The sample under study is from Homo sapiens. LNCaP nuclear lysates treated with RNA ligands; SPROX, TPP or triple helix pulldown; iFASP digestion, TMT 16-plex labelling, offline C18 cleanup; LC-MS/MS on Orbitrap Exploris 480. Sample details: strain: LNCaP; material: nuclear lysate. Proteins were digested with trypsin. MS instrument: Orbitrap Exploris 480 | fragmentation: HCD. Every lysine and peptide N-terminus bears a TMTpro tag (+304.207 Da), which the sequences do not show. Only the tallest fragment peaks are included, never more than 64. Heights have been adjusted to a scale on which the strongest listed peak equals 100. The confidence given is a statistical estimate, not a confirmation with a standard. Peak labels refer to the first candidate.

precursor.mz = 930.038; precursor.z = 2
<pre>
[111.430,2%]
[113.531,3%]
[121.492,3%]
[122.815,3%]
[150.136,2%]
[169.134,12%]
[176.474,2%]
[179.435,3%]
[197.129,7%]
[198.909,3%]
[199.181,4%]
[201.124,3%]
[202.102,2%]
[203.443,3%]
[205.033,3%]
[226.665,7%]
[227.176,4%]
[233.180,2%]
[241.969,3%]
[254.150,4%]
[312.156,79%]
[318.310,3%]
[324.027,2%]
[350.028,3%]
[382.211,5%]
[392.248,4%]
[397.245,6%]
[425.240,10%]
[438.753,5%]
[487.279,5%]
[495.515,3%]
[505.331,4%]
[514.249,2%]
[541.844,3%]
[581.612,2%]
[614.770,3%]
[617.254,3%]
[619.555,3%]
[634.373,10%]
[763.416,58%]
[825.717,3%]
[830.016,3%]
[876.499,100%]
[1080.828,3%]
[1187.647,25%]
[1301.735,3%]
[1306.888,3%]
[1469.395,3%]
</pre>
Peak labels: 392.248 b1 +S, 505.331 b2 +L, 634.373 b3 +E, 763.416 b4 +E, 876.499 b5 +L, 1187.647 b8 +PVD, 169.134 int. PV-CO, 197.129 int. PV, 199.181 int. II-CO, 227.176 int. II, 312.156 int. PVD, 425.240 int. LPVD
First choice: SLEELPVDIILASVG
How sure: probable, 90%
Modifications: only the fixed ones
Calculated mass: 1858.0624 Da
Backbone bonds with an ion: 6 of 14
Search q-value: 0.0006
Protein: Coatomer subunit gamma-1 (COPG1, Q9Y678)
Measured neutral mass: 1858.061 Da
Order not shown by the fragments: P6-D8, I9-G15